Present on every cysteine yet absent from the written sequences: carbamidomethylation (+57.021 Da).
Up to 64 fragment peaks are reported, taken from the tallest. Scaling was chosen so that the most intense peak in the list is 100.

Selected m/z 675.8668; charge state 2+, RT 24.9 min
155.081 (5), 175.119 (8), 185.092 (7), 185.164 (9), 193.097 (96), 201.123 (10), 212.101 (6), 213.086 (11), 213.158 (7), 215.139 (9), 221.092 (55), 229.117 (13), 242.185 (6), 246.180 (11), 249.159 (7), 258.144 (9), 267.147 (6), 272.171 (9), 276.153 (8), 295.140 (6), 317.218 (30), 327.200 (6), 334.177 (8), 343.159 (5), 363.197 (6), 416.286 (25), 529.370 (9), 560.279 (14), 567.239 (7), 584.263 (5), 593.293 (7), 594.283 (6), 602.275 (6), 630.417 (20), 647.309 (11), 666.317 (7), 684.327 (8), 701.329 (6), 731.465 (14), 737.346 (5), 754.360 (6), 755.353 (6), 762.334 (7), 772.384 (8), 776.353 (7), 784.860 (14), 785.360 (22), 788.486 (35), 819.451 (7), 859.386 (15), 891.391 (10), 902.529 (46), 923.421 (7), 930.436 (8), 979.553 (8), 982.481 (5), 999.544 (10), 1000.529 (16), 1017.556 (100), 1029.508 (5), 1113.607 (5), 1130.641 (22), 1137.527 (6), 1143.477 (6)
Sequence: GYLDNGTTIVAVK
Confidence: secure
Formula: C60H99N15O20 | Mass error: -0.0 ppm | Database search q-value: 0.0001 | Source protein: Receptor-like protein kinase FERONIA (LOC107806084, A0A1S4B9T8) | Measured neutral mass: 1349.719 Da
Assignments: {"185.164": "internal IV-CO", "193.097": "a2", "201.123": "internal LD-CO", "213.158": "internal IV", "215.139": "internal TI", "221.092": "b2", "229.117": "internal LD", "246.180": "y2", "317.218": "y3", "334.177": "b3", "343.159": "internal LDN", "416.286": "y4", "529.370": "y5", "630.417": "y6", "731.465": "y7", "788.486": "y8", "902.529": "y9", "999.544": "y10-H2O", "1000.529": "y10-NH3", "1017.556": "y10", "1113.607": "y11-NH3", "1130.641": "y11"}

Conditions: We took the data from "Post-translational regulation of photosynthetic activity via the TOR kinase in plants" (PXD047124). The sample under study is from Nicotiana benthamiana. Digestion protease: trypsin. Acquisition details: instrument Q Exactive, fragmentation HCD.